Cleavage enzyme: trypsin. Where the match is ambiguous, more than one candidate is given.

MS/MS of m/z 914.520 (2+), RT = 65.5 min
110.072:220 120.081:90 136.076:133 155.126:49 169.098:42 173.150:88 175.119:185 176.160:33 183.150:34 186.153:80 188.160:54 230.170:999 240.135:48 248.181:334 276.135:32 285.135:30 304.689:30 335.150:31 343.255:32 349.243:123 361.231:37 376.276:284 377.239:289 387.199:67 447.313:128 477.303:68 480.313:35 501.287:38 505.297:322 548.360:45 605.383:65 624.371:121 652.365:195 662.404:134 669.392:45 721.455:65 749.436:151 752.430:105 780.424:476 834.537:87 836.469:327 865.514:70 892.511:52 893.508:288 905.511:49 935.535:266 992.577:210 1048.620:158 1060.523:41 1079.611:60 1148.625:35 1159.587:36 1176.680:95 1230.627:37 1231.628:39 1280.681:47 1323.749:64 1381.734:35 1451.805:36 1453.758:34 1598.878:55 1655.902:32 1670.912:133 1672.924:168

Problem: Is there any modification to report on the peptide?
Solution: Yes, it is modified: a TMT 6/10/11-plex tag on the N-terminus and a TMT 6/10/11-plex tag on K13.

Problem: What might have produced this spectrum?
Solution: [TMT6plex]-FQFQIVSSGGTAK[TMT6plex] 99%

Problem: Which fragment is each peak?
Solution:
120.081  immonium F
230.170  tag ion
276.135  internal QF
349.243  a1
376.276  y1
377.239  b1
447.313  y2
477.303  a2
505.297  b2
548.360  y3
605.383  y4
624.371  a3
652.365  b3
662.404  y5
749.436  y6
752.430  a4
780.424  b4
836.469  y7
865.514  a5
893.508  b5
905.511  precursor-H2O^2+
935.535  y8
992.577  b6
1048.620  y9
1079.611  b7
1148.625  b8-H2O
1176.680  y10
1280.681  b10
1323.749  y11
1381.734  b11
1451.805  y12

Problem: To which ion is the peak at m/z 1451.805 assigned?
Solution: m/z 1451.805 is y12: the last 12 residues (QFQIVSSGGTAK), charge 1+.